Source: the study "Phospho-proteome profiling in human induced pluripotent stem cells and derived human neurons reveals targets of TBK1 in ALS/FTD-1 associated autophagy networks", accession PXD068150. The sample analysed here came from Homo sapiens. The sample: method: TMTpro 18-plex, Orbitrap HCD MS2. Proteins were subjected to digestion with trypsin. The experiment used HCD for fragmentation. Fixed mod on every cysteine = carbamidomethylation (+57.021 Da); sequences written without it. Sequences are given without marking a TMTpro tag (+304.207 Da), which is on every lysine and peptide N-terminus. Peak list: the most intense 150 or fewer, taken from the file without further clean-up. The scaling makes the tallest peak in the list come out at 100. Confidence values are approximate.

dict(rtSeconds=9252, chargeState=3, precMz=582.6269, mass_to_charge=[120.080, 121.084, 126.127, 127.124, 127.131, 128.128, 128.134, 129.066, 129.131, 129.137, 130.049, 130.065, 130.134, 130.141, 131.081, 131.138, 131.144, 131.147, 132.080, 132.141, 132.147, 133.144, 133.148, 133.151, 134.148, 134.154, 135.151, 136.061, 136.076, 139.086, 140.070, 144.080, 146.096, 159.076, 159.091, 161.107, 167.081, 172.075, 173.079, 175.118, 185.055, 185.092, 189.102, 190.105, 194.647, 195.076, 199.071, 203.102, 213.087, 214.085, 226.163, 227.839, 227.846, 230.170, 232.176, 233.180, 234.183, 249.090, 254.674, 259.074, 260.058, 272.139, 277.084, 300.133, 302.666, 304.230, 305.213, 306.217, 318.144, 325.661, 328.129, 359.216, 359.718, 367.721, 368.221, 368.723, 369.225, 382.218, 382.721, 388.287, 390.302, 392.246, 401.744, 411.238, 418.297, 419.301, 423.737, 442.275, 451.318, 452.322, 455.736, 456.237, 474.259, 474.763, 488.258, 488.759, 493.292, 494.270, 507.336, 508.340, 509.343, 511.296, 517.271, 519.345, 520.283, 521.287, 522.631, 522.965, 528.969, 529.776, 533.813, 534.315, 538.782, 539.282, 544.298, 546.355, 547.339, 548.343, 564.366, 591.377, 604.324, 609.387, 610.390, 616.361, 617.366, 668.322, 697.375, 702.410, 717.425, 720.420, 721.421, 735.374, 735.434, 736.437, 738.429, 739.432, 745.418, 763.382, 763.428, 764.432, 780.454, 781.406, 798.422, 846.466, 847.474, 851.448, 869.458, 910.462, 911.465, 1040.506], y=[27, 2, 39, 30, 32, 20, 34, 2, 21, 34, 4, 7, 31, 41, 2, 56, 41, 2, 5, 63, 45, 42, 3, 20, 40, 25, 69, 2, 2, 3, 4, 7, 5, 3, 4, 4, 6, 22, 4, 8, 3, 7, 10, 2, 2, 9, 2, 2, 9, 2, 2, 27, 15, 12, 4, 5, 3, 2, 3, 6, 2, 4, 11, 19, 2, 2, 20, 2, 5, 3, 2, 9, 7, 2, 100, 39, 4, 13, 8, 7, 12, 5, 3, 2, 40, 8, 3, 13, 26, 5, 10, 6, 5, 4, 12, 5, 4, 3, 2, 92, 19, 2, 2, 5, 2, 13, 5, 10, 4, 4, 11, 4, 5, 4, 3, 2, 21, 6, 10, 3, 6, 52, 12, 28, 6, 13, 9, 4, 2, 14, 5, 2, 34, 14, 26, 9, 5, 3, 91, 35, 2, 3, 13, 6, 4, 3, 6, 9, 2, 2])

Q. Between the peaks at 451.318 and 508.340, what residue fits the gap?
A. They sit 57.022 apart, and that matches glycine (G) (residue mass 57.021).

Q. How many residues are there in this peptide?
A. Length: 9 residues.

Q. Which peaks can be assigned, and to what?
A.
* 451.32 = y1+
* 226.16 = y1++
* 508.34 = y2+
* 254.67 = y2++
* 609.39 = y3+
* 738.43 = y4+
* 418.30 = b1+
* 547.34 = b2+
* 591.38 = y3-H2O+
* 720.42 = y4-H2O+
* 616.36 = b3-H3PO4+
* 763.43 = b4-H3PO4+
* 910.46 = b5-H3PO4+
* 390.30 = a1+
* 519.35 = a2+
* 131.08 = internal TG-CO
* 159.08 = internal TG
* 249.09 = internal M(+15.99)E-CO
* 259.07 = internal M(+15.99)E-H2O
* 277.08 = internal M(+15.99)E
* 120.08 = immonium F
* 305.21 = whole tag
* 126.13 = reporter
* 127.12 = reporter
* 127.13 = reporter
* 128.13 = reporter
* 128.13 = reporter
* 129.13 = reporter
* 129.14 = reporter
* 130.13 = reporter
* 130.14 = reporter
* 131.14 = reporter
* 131.14 = reporter
* 131.15 = reporter
* 132.14 = reporter
* 132.15 = reporter
* 133.14 = reporter
* 133.15 = reporter
* 133.15 = reporter
* 134.15 = reporter
* 134.15 = reporter
* 135.15 = reporter
* 121.08 = immonium F iso1
* 306.22 = whole tag iso1
* 419.30 = b1+ iso1
* 452.32 = y1+ iso1
* 509.34 = y2+ iso1
* 548.34 = b2+ iso1
* 610.39 = y3+ iso1
* 617.37 = b3-H3PO4+ iso1
* 721.42 = y4-H2O+ iso1
* 739.43 = y4+ iso1
* 764.43 = b4-H3PO4+ iso1
* 911.47 = b5-H3PO4+ iso1

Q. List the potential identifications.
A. LES(+79.97)FM(+15.99)ETGK (99%)

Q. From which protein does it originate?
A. Interferon-inducible double-stranded RNA-dependent protein kinase activator A (PRKRA, O75569), residues 165 to 173.

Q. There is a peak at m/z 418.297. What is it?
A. m/z 418.297 corresponds to b1+, i.e. the first residue (L), charge 1+.

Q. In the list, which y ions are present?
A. y1, y2, y3 and y4.

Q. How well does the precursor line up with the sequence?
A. Calculated m/z 582.6274 implies an error of -0.9 ppm.